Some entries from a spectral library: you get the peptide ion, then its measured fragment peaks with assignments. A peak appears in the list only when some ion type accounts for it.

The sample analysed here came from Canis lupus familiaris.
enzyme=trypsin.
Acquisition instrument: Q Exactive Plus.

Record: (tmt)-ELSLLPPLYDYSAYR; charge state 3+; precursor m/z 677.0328
[
[102.056, 59] immonium E
[136.076, 630] immonium Y
[158.093, 71] y1-NH3
[175.119, 262] y1
[183.149, 376] internal-LP-CO
[195.113, 69] internal-PP
[211.145, 222] internal-LP
[230.170, 478] whole tag
[235.108, 57] internal-AY
[308.197, 139] internal-LPP
[321.156, 74] y2-NH3
[331.219, 168] a1
[359.213, 233] b1
[409.220, 50] y3
[472.299, 161] b2
[489.237, 78] internal-PLYD
[496.254, 71] y4
[531.332, 85] a3
[541.320, 138] b3-H2O
[559.329, 825] b3
[574.274, 106] y9++
[586.286, 55] internal-PPLYD
[622.802, 414] y10++
[644.417, 235] a4
[654.403, 179] b4-H2O
[659.316, 353] y5
[672.413, 999] b4
[757.499, 74] a5
[774.342, 185] y6
[785.498, 663] b5
[937.405, 343] y7
[1050.488, 189] y8
[1147.545, 508] y9
[1244.595, 165] y10
]
Estimated probability: 99%

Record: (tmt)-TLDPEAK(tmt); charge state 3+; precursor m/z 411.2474
[
[102.055, 148] immonium E
[199.108, 135] internal-PE-CO
[227.102, 112] internal-PE
[230.170, 502] whole tag
[303.222, 59] a1
[328.203, 54] y4-H2O++
[331.218, 230] b1
[337.208, 41] y4++
[376.275, 719] y1
[416.307, 53] a2
[444.302, 209] b2
[447.312, 712] y2
[558.343, 189] y3-H2O
[559.329, 999] b3
[576.356, 171] y3
[656.381, 61] b4
[673.405, 26] y4
[785.419, 35] b5
]
Estimated probability: 99%